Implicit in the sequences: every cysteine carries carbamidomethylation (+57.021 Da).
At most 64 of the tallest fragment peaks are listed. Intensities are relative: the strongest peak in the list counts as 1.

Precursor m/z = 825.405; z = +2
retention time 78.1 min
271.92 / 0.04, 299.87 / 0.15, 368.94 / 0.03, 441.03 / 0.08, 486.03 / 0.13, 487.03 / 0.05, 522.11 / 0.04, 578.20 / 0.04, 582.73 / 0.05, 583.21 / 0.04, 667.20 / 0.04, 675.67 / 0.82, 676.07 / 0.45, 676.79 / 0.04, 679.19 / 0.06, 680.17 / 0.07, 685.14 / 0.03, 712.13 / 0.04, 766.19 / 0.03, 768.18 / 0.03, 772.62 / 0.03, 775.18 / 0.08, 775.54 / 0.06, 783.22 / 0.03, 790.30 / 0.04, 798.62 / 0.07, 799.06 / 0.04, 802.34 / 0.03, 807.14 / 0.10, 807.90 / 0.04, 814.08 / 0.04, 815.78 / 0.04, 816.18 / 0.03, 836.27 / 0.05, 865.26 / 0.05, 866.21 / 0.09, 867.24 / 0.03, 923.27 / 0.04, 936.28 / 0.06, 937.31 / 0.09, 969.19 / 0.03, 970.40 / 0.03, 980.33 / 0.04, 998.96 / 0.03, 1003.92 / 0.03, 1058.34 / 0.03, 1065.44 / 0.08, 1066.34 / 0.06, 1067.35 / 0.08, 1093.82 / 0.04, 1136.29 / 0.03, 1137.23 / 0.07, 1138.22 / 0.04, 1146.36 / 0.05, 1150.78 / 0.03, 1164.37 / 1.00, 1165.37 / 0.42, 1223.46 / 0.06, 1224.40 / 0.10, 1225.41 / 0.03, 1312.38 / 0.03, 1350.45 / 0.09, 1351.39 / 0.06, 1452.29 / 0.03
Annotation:
| m/z | ion |
|---|---|
| 522.11 | y_4+ |
| 836.27 | y_7+ +GEQ |
| 923.27 | y_8+ +S |
| 980.33 | y_9+ +G |
| 1067.35 | y_10+ +S |
| 1164.37 | y_11+ +P |
| 582.73 | y_11++ |
| 1350.45 | y_12+ +W |
| 675.67 | y_12++ |
| 299.87 | b_2+ +LW |
| 486.03 | b_3+ +W |
| 583.21 | b_4+ +P |
| 814.08 | b_7+ +SGS |
| 1312.38 | b_12+ |
| 1146.36 | y_11-H2O+ |
| 271.92 | a_2+ |
| 487.03 | b_3+ 13C |
| 1165.37 | y_11+ 13C |
| 1351.39 | y_12+ 13C |
Top candidate: LWWPSGSGEQALYR
ID confidence: 99%
Next best: none close
Modified residues: none | Chemical formula: C77H108N20O21 | Calculated mass: 1648.7998 Da | Cleavages seen: 8 of 13 | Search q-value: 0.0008 | Observed mass: 1648.795 Da | Order taken from the database: L1-W2, G8-Q10, A11-L12, Y13-R14

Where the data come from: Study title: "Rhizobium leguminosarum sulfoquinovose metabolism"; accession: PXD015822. In terms of species, the sample is from Rhizobium cf. leguminosarum. Recorded for this sample: material: whole cell lysate; treatment: sulfoquinovose. Proteins were subjected to digestion with trypsin. Instrument: LTQ Orbitrap Elite; fragmentation: CID. Low-resolution MS/MS; allow 0.5 m/z on fragment masses.